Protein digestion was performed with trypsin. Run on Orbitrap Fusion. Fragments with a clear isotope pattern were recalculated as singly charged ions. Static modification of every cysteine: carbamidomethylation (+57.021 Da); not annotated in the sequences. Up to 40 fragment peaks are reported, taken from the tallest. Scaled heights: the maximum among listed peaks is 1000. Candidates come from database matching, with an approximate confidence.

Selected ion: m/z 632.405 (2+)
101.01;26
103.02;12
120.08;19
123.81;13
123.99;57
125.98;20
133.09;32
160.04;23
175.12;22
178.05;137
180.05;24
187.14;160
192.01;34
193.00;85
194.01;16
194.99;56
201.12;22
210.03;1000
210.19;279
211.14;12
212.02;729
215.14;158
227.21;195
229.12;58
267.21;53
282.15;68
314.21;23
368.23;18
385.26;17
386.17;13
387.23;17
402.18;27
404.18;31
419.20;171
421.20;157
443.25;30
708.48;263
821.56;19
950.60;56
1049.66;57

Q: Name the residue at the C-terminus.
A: That is arginine (R).

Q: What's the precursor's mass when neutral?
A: In daltons, 1262.795, from (m/z − 1.00728) × 2.

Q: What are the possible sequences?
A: TLVELPLLPLR [99%]

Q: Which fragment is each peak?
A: y(1) 175.12, a(2) 187.14, b(2) 215.14, b(3) 314.21, y(3)-NH3 368.23, y(3) 385.26, b(4) 443.25, y(6) 708.48, y(7) 821.56, y(8) 950.60, y(9) 1049.66